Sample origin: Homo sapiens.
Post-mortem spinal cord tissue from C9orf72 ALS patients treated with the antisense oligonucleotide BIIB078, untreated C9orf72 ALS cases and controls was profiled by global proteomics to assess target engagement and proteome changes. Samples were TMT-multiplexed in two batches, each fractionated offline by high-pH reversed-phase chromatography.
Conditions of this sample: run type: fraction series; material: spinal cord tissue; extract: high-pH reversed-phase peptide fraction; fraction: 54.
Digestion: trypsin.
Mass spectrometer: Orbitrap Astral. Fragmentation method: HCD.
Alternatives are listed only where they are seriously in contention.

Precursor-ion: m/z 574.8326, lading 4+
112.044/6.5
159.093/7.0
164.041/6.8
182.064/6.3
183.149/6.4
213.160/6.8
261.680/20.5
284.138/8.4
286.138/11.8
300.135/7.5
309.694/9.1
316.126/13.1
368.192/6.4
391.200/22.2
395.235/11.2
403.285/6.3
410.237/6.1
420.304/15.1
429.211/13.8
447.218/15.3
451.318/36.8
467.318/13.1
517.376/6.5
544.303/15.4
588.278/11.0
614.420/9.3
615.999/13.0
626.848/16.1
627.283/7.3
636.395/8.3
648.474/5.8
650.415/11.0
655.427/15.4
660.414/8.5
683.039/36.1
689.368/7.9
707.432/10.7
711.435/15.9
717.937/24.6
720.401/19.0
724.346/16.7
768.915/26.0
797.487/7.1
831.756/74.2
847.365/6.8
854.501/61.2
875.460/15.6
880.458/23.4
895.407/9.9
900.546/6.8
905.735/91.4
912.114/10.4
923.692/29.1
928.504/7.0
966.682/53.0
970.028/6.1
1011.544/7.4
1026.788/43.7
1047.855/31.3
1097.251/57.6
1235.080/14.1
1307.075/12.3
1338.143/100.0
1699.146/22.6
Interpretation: (+304.21)-HFYQPIWTLVGAGAK(+304.21) - confident
Molecular formula: C98[13C]14H168N22[15N]4O25 | Calculated mass: 2295.3025 Da | Precursor mass error: -0.5 ppm | Share of listed intensity explained: 15% | Protein: Sulfide:quinone oxidoreductase, mitochondrial (SQOR, Q9Y6N5) | Taxon: Homo sapiens | Observed mass: 2295.301 Da | Order taken from the database: H1-F2, Y3-Q4, I6-T8, L9-V10, A12-G13
Fragment matches:
imm(W) 159.09
y2++ 261.68
y1 451.32
y4 650.42
y10++ 660.41
b8++ 689.37
y5 707.43
y13++ 854.50
b4 880.46